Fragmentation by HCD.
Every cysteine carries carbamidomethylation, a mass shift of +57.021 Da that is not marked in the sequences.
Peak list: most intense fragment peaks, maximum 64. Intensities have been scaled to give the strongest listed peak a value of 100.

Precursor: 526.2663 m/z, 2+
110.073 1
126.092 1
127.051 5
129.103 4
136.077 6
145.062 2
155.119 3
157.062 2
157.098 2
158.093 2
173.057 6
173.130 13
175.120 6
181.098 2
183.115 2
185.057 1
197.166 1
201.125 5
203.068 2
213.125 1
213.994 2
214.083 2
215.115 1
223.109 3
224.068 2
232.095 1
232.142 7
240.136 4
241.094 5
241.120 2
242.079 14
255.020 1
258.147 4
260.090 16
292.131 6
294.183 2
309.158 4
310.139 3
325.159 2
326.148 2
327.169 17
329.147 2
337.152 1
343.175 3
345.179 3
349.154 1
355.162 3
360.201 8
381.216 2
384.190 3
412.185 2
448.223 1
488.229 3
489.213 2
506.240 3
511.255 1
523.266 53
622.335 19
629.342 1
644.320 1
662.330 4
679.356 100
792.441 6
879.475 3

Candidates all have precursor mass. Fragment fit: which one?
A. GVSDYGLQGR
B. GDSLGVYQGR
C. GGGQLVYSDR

Candidate B, GDSLGVYQGR. b and y ions matched to peaks: 5 for A, 10 for B and 1 for C.

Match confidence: firm, 99%
Ion assignments: 679.356 = y6+, 523.266 = y4+, 622.335 = y5+, 260.090 = b3+, 242.079 = b3-H2O+, 173.130 = SL-CO internal, 360.201 = y3+, 232.142 = y2+, 292.131 = YQ internal, 136.077 = Y immonium, 173.057 = b2+, 792.441 = y7+, 175.120 = y1+, 201.125 = SL internal, 662.330 = y6-NH3+, 258.147 = SLG internal, 240.136 = SLG-H2O internal, 129.103 = GV-CO internal, 506.240 = y4-NH3+, 355.162 = b4-H2O+, 343.175 = y3-NH3+, 879.475 = y8+, 412.185 = b5-H2O+, 183.115 = SL-H2O internal, 158.093 = y1-NH3+, 157.098 = GV internal, 203.068 = DS internal, 145.062 = a2+, 511.255 = b6-H2O+, 185.057 = DS-H2O internal, 349.154 = YQG internal, 448.223 = GVYQ internal, 232.095 = a3+, 215.115 = y2-NH3+